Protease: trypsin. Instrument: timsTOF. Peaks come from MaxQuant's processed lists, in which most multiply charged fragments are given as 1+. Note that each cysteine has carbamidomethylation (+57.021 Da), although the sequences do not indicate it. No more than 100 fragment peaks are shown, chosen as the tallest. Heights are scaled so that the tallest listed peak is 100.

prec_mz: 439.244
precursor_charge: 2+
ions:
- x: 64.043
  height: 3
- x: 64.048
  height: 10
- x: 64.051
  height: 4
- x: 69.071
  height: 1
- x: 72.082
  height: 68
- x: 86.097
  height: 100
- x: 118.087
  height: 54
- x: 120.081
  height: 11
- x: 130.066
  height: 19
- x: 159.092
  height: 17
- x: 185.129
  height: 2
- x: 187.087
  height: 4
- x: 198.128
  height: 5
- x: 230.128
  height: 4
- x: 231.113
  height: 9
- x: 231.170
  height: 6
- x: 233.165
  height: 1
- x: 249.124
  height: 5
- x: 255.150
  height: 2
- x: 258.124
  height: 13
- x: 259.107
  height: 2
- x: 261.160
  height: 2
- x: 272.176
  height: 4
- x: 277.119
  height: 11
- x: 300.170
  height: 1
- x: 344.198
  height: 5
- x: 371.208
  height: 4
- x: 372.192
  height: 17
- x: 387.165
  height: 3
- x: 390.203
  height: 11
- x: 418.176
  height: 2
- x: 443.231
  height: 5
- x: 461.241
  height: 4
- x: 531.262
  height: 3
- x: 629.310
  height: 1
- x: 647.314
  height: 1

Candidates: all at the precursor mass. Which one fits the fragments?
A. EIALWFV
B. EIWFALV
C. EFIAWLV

Option C: EFIAWLV. b and y ions that find a matching peak: 1 for A, 3 for B and 6 for C.

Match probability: 0.95
Fragment annotation: Imm-V = 72.082; Imm-L/I = 86.097; y1+ = 118.087; Imm-F = 120.081; Imm-W = 159.092; int(IA) = 185.129; int(AW-CO) = 230.128; y2+ = 231.170; int(FI-CO) = 233.165; a2+ = 249.124; int(AW) = 258.124; b2-H2O+ = 259.107; int(FI) = 261.160; int(WL-CO) = 272.176; b2+ = 277.119; int(WL) = 300.170; int(IAW) = 371.208; b3-H2O+ = 372.192; b3+ = 390.203; b4-H2O+ = 443.231; b4+ = 461.241; b5-H2O+ = 629.310; b5+ = 647.314